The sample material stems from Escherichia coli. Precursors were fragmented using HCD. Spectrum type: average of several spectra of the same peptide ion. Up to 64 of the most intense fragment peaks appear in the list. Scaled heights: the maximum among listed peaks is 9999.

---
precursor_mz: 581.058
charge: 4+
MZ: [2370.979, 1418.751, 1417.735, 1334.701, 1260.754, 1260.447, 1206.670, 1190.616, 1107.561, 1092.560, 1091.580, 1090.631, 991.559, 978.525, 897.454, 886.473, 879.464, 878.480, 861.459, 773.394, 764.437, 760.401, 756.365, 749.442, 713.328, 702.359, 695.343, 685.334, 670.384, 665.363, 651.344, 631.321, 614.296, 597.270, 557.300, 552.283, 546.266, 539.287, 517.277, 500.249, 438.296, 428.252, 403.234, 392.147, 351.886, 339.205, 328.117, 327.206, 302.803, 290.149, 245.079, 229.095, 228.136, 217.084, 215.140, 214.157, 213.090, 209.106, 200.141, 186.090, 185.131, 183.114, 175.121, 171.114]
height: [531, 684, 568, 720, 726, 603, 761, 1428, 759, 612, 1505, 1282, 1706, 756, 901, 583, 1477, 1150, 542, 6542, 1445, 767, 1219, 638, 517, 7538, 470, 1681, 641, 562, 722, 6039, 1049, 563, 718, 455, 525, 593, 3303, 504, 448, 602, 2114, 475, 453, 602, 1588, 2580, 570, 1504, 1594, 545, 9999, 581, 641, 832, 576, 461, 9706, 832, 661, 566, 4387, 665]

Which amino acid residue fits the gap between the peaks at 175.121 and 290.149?
Between the peaks lies a gap of 115.028, matching aspartate (D), for which the residue mass is 115.027.

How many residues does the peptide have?
Length: 21 residues.

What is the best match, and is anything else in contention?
{"[+57.0215]-VAVTELAHIVDETLAANNLDR": 0.99}

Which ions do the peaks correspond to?
  228.136 b2
  200.141 a2
  702.359 y6
  773.394 y7
  631.321 y5
  175.121 y1
  517.277 y4
  327.206 b3
  403.234 y3
  991.559 b9
  685.334 y6-NH3
  245.079 DE internal
  290.149 y2
  1090.631 b10
  756.365 y7-NH3
  878.480 b8
  614.296 y5-NH3
  186.090 AN internal
  1334.701 b12
  557.300 b5
  1418.751 b13-H2O isotope
  171.114 AV internal
  185.131 LA internal
  215.140 TL internal
  670.384 b6
  428.252 b4
  539.287 b5-H2O
  886.473 y8
  217.084 DE-CO internal
  1417.735 b13-H2O
  229.095 NN internal
  500.249 y4-NH3
  209.106 AH internal